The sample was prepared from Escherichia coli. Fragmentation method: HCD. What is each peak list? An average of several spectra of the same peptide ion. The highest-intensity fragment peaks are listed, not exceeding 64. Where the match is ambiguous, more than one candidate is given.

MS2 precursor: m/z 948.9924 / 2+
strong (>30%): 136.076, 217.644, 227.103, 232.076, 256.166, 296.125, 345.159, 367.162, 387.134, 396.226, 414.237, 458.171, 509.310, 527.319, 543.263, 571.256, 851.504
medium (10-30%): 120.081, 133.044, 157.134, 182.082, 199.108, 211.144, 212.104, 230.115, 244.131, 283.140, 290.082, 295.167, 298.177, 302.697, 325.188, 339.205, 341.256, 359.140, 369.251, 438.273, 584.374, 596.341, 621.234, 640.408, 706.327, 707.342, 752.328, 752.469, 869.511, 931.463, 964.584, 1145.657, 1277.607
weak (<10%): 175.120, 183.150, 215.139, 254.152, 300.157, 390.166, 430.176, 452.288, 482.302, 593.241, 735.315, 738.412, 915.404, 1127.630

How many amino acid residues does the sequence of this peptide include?
Residues: 17.

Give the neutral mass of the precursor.
1895.970 Da, from (m/z − 1.00728) × 2.

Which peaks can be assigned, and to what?
182.08 [y1] | 295.17 [y2] | 752.33 [y6] | 915.40 [y7] | 256.17 [b3] | 369.25 [b4] | 527.32 [b6] | 640.41 [b7] | 869.51 [b9] | 1145.66 [b11] | 438.27 [b5-H2O] | 509.31 [b6-H2O] | 851.50 [b9-H2O] | 964.58 [b10-H2O] | 1127.63 [b11-H2O] | 341.26 [a4] | 345.16 [internal C[+57.0215]AI] | 387.13 [internal PEC[+57.0215]] | 390.17 [internal YPE] | 414.24 [internal ALQT] | 458.17 [internal PEC[+57.0215]A] | 571.26 [internal PEC[+57.0215]AI] | 133.04 [immonium C(cam)] | 136.08 [immonium Y]

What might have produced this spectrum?
AALISALQTLYPEC[+57.0215]AIY [near certain, 99%]